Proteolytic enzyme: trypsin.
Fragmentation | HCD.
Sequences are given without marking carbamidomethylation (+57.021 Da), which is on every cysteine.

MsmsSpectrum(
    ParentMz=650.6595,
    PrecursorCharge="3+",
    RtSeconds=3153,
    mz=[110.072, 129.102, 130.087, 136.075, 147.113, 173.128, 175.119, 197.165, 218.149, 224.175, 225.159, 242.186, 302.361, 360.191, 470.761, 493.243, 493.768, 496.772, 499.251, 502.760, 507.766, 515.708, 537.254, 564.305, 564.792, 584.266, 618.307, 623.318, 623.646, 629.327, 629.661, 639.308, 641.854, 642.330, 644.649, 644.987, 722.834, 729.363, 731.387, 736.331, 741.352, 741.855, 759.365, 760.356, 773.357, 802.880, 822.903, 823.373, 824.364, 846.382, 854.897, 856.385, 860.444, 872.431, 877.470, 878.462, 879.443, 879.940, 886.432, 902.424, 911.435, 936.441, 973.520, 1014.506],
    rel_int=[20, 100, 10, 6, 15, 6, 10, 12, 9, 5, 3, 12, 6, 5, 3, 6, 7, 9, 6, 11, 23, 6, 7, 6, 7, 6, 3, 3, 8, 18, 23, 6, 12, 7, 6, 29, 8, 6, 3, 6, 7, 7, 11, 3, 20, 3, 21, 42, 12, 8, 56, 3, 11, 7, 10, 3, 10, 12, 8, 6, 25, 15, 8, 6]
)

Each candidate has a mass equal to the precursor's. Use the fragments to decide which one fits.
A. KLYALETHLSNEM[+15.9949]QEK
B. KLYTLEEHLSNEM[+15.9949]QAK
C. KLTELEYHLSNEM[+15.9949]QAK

B: KLYTLEEHLSNEM[+15.9949]QAK.

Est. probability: 99%
Fragment assignments: imm(H) (110.07); y1-H2O (129.10); y1-NH3 (130.09); imm(Y) (136.08); y1 (147.11); y2 (218.15); b2-H2O (224.18); b2-NH3 (225.16); b2 (242.19); y4 (493.24); b8-NH3++ (499.25); b8++ (507.77); y9++ (537.25); b9++ (564.31); precursor-CH4SO+++ (629.33); precursor-CH4SO+++ iso1 (629.66); precursor-H2O+++ (644.65); precursor-NH3+++ (644.99); y12++ (722.83); b12++ (729.36); b6-NH3 (731.39); y6 (736.33); y7-CH4SO (759.37); y13++ (773.36); b13++ (802.88); y7 (823.37); y14-NH3++ (846.38); y14++ (854.90); b7-NH3 (860.44); b7 (877.47); b15++ (902.42); y15++ (911.44); y8 (936.44); b8 (1014.51)